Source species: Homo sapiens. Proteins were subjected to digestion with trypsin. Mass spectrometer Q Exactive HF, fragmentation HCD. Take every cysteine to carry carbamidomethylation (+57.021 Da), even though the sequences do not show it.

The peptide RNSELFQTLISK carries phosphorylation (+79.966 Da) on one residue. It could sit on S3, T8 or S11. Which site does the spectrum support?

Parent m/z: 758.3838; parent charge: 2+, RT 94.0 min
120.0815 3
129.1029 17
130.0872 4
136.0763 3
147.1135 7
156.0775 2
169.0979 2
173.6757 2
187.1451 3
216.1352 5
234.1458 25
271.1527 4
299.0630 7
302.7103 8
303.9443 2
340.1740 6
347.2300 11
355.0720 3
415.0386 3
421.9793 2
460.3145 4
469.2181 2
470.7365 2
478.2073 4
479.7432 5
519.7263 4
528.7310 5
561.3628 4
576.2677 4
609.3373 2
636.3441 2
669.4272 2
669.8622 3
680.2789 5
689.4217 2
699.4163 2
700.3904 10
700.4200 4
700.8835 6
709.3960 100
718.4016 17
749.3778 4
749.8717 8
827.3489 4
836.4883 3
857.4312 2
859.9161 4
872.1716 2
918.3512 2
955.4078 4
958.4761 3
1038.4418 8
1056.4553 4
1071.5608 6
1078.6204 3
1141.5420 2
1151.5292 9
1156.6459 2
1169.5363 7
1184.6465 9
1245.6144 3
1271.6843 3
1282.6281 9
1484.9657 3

The evidence from y5+ at 561.3628, b5+ at 680.2789 and b7+ at 955.4078 fits S3 and not T8. Looking at y2+ at 234.1458, y3+ at 347.2300 and b10+ at 1282.6281, the match is with S3, not with S11. The residue carrying it is S3: RNS(ph)ELFQTLISK.

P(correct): 0.99
What each peak is: 120.0815 = imm F, 129.1029 = y1-H2O+, 130.0872 = y1-NH3+, 147.1135 = y1+, 216.1352 = y2-H2O+, 234.1458 = y2+, 271.1527 = b2+, 340.1740 = b3-H3PO4+, 347.2300 = y3+, 460.3145 = y4+, 469.2181 = b4-H3PO4+, 478.2073 = b7++, 479.7432 = b8-H3PO4++, 519.7263 = b8-H2O++, 528.7310 = b8++, 561.3628 = y5+, 576.2677 = b9-H2O++, 636.3441 = b11-H3PO4++, 680.2789 = b5+, 689.4217 = y6+, 709.3960 = p-H3PO4++, 749.3778 = p-H2O++, 749.8717 = p-NH3++, 827.3489 = b6+, 836.4883 = y7+, 857.4312 = b7-H3PO4+, 955.4078 = b7+, 958.4761 = b8-H3PO4+, 1038.4418 = b8-H2O+, 1056.4553 = b8+, 1071.5608 = b9-H3PO4+, 1078.6204 = y9+, 1141.5420 = a9+, 1151.5292 = b9-H2O+, 1169.5363 = b9+, 1184.6465 = b10-H3PO4+, 1245.6144 = y10+, 1271.6843 = b11-H3PO4+, 1282.6281 = b10+